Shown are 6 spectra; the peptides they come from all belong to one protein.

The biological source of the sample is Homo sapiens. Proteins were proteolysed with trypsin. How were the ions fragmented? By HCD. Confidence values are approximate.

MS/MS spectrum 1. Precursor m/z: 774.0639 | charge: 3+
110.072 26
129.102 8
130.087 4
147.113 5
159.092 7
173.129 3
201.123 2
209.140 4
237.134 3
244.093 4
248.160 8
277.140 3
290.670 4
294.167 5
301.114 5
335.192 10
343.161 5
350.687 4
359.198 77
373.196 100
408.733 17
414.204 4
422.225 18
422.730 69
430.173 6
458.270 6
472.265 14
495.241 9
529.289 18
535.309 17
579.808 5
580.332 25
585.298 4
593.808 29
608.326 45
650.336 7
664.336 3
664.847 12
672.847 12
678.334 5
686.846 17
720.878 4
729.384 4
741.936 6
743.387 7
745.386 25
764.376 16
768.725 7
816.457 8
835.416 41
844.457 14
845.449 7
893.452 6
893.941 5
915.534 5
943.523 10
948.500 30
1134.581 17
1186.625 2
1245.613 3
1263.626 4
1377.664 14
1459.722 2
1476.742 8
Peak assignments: 147.113 y1+ +K, 248.160 y2+ +T, 335.192 y3+ +S, 422.225 y4+ +S, 535.309 y5+ +I, 650.336 y6+ +D, 764.376 y7+ +N, 835.416 y8+ +A, 948.500 y9+ +I, 1134.581 y10+ +W, 1263.626 y11+ +E, 1377.664 y12+ +N, 1476.742 y13+ +V, 294.167 b2+ +HR, 495.241 b4+ +SN, 608.326 b5+ +I, 745.386 b6+ +H, 373.196 b6++, 844.457 b7+ +V, 422.730 b7++, 943.523 b8+ +V, 472.265 b8++, 529.289 b9++ +N, 593.808 b10++ +E, 686.846 b11++ +W, 743.387 b12++ +I, 129.102 y1-H2O+, 130.087 y1-NH3+, 1245.613 y11-H2O+, 277.140 b2-NH3+, 585.298 b10-NH3++, 678.334 b11-NH3++, 580.332 a5+, 816.457 a7+, 915.534 a8+, 173.129 int IS-CO, 201.123 int IS, 209.140 int HV-CO, 237.134 int HV, 244.093 int NE, 301.114 int AND, 343.161 int VNE, 430.173 int NEW, 110.072 imm H
First choice: HRSNIHVVNEWIANDISSTK 99%

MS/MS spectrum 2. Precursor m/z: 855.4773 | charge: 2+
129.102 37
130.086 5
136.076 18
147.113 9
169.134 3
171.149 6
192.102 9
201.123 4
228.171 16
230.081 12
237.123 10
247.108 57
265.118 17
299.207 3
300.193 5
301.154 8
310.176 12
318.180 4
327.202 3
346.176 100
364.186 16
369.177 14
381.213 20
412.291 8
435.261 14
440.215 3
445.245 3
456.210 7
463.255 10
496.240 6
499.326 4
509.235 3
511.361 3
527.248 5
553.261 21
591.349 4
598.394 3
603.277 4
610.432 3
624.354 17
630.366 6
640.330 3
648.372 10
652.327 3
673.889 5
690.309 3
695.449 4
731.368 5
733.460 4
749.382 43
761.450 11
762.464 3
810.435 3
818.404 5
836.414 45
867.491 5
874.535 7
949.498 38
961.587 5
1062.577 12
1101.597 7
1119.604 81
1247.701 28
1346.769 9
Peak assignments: 147.113 y1+ +K, 310.176 y2+ +Y, 381.213 y3+ +A, 496.240 y4+ +D, 553.261 y5+ +G, 652.327 y6+ +V, 749.382 y7+ +P, 836.414 y8+ +S, 949.498 y9+ +I, 1062.577 y10+ +I, 1119.604 y11+ +G, 1247.701 y12+ +K, 624.354 y12++, 1346.769 y13+ +V, 673.889 y13++, 265.118 b2+ +YT, 364.186 b3+ +V, 463.255 b4+ +V, 591.349 b5+ +K, 648.372 b6+ +G, 761.450 b7+ +I, 874.535 b8+ +I, 129.102 y1-H2O+, 130.086 y1-NH3+, 731.368 y7-H2O+, 818.404 y8-H2O+, 1101.597 y11-H2O+, 247.108 b2-H2O+, 346.176 b3-H2O+, 445.245 b4-H2O+, 630.366 b6-H2O+, 237.123 a2+, 435.261 a4+, 733.460 a7+, 201.123 int TV, 228.171 int VK, 299.207 int KGI, 300.193 int TVV, 369.177 int PVGD, 412.291 int KGII, 440.215 int PVGDA, 603.277 int PVGDAY, 136.076 imm Y
First choice: YTVVKGIISPVGDAYK 99%

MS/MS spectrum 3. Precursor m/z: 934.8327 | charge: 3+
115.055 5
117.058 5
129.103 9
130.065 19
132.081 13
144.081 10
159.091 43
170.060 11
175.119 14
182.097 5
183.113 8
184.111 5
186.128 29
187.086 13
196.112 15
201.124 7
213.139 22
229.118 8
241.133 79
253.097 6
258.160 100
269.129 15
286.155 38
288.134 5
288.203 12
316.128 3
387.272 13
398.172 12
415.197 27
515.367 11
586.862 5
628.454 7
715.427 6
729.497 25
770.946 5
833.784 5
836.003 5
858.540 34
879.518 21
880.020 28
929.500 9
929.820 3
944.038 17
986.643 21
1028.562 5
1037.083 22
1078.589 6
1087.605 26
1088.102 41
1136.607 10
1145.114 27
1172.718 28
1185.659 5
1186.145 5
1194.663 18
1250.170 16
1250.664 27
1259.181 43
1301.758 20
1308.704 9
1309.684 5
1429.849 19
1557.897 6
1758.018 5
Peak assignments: 175.119 y1+ +R, 288.203 y2+ +L, 387.272 y3+ +V, 515.367 y4+ +K, 628.454 y5+ +L, 729.497 y6+ +T, 858.540 y7+ +E, 986.643 y8+ +K, 1172.718 y9+ +W, 586.862 y9++, 1301.758 y10+ +E, 1429.849 y11+ +K, 715.427 y11++, 1557.897 y12+ +Q, 836.003 y13++ +L, 1758.018 y14+ +S, 879.518 y14++, 944.038 y15++ +E, 1037.083 y16++ +W, 1087.605 y17++ +T, 1145.114 y18++ +D, 1194.663 y19++ +V, 1259.181 y20++ +E, 1308.704 y21++ +V, 286.155 b2+ +WV, 415.197 b3+ +E, 770.946 y12-NH3++, 1028.562 y16-NH3++, 1078.589 y17-H2O++, 1136.607 y18-NH3++, 1186.145 y19-NH3++, 1250.170 y20-H2O++, 1250.664 y20-NH3++, 258.160 a2+, 183.113 int SL-H2O, 201.124 int SL, 229.118 int VE, 288.134 int TW, 316.128 int WE, 159.091 imm W, 880.020 y14++ isotope, 1088.102 y17++ isotope
First choice: WVEVDTWESLQKEWKETLKVLR 99%

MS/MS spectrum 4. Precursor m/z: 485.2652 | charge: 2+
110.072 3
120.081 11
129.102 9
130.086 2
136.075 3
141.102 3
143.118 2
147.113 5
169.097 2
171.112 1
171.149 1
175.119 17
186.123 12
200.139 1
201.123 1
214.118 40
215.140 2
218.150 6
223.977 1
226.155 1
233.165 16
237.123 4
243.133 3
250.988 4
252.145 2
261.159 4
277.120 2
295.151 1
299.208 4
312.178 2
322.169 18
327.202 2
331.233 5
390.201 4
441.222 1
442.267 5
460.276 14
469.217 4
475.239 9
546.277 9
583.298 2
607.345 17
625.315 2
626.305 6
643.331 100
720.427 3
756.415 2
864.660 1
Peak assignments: 175.119 y1+ +R, 312.178 y2+ +H, 475.239 y3+ +Y, 546.277 y4+ +A, 643.331 y5+ +P, 322.169 y5++, 756.415 y6+ +I, 214.118 b2+ +[+43.0058]-GL, 327.202 b3+ +I, 295.151 y2-NH3+, 626.305 y5-NH3+, 186.123 a2+, 299.208 a3+, 141.102 int PA-CO, 169.097 int PA, 469.217 int PAYH, 110.072 imm H, 136.075 imm Y
First choice: [+43.0058]-GLIPAYHR 99%

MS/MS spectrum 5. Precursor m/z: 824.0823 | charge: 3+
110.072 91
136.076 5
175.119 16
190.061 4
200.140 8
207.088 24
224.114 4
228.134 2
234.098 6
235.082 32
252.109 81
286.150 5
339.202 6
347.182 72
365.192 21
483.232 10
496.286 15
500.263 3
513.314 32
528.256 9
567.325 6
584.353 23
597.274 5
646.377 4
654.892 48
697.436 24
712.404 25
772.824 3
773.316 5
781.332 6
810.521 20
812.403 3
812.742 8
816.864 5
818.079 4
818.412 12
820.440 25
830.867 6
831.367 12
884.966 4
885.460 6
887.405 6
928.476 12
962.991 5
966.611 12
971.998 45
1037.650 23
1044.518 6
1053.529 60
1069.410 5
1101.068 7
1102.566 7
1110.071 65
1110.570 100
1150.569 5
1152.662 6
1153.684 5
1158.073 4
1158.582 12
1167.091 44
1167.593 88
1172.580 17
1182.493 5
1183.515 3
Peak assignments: 175.119 y1+ +R, 513.314 y4+ +PLQ, 584.353 y5+ +A, 697.436 y6+ +L, 810.521 y7+ +I, 966.611 y9+ +GV, 1037.650 y10+ +A, 654.892 y12++ +RN[+0.9840], 712.404 y13++ +D, 820.440 y15++ +SE, 884.966 y16++ +E, 928.476 y17++ +S, 971.998 y18++ +S, 1053.529 y19++ +Y, 1110.071 y20++ +L, 1167.091 y21++ +N, 252.109 b2+ +HN, 365.192 b3+ +L, 528.256 b4+ +Y, 831.367 b7+ +SSE, 781.332 b14++, 830.867 b15++ +V, 887.405 b16++ +I, 286.150 y2-NH3+, 496.286 y4-NH3+, 567.325 y5-NH3+, 646.377 y12-NH3++, 962.991 y18-H2O++, 1044.518 y19-H2O++, 1101.068 y20-H2O++, 1158.582 y21-NH3++, 234.098 b2-H2O+, 235.082 b2-NH3+, 347.182 b3-H2O+, 597.274 b5-H2O+, 772.824 b14-NH3++, 224.114 a2+, 500.263 a4+, 818.079 precursor-H2O+++, 818.412 precursor-NH3+++, 200.140 int NL-CO, 228.134 int NL, 339.202 int PLQ, 110.072 imm H, 136.076 imm Y, 885.460 y16++ isotope, 1110.570 y20++ isotope, 1167.593 y21++ isotope
First choice: HNLYSSESEDRN[+0.9840]AGVILAPLQR 99%

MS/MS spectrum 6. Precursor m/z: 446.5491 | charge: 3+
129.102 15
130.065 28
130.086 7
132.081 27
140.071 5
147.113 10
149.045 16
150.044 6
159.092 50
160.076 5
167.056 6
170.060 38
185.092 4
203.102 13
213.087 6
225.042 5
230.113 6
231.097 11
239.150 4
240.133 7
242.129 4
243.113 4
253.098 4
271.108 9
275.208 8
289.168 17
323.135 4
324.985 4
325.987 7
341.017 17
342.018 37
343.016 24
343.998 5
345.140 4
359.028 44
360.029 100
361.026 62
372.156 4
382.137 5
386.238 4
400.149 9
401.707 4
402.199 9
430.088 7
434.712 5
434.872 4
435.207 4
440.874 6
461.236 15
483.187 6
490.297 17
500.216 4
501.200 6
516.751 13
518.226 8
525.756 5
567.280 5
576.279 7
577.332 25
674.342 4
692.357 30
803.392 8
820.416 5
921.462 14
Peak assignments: 147.113 y1+ +K, 275.208 y2+ +K, 490.297 y4+ +SQ, 577.332 y5+ +S, 289.168 y5++, 692.357 y6+ +D, 820.416 y7+ +Q, 921.462 y8+ +T, 461.236 y8++, 525.756 y9++ +E, 576.279 y10++ +T, 518.226 b4+, 129.102 y1-H2O+, 130.086 y1-NH3+, 386.238 y3-NH3+, 674.342 y6-H2O+, 803.392 y7-NH3+, 401.707 y7-H2O++, 402.199 y7-NH3++, 516.751 y9-H2O++, 567.280 y10-H2O++, 500.216 b4-H2O+, 440.874 precursor-NH3+++, 345.140 int TQD, 159.092 imm W
First choice: WTETQDSSQKK 99%

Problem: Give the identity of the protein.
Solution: Nicotinamide/nicotinic acid mononucleotide adenylyltransferase 1 (NMNAT1, Q9HAN9).

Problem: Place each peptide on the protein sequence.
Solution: YTVVKGIISPVGDAYK (41-56), GLIPAYHR (59-66), WVEVDTWESLQKEWKETLKVLR (79-100), WTETQDSSQKK (129-139), HRSNIHVVNEWIANDISSTK (206-225), HNLYSSESEDRNAGVILAPLQR (251-272).

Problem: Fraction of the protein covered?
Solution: covered=99; length=279 residues; coverage=35%